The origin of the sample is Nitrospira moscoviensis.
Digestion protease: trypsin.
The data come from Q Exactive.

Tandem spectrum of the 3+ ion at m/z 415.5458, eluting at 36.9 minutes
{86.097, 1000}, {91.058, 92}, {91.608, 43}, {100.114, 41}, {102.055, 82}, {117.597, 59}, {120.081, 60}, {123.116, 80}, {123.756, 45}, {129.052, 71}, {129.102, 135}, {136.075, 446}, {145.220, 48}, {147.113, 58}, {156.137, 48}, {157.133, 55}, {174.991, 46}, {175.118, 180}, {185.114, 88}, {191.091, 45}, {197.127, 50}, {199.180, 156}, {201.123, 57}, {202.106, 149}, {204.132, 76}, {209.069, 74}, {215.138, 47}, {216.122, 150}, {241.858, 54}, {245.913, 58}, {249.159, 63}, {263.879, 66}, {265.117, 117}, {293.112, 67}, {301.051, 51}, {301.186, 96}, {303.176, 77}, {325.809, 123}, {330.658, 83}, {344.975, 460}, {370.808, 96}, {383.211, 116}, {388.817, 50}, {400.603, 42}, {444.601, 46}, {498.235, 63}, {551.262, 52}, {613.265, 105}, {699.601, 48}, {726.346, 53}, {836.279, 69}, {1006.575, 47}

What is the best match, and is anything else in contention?
ILYEIDDHAR, high

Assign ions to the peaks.
immonium L/I 86.097; immonium E 102.055; immonium Y 136.075; y1 175.118; a2 199.180; y3 383.211; y4 498.235; y5 613.265; y6 726.346

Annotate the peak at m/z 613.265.
The peak at m/z 613.265 is the ion y5, which here means the last 5 residues (DDHAR), charge 1+.

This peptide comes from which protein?
Plasmid stabilization system protein (NITMOv2_1736, A0A0K2GB09), residues 60 to 69.

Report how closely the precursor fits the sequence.
The error is -3.3 ppm, given a calculated m/z of 415.5472.

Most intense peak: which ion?
The peak at m/z 86.097 belongs to immonium L/I, i.e. the immonium ion of leucine or isoleucine.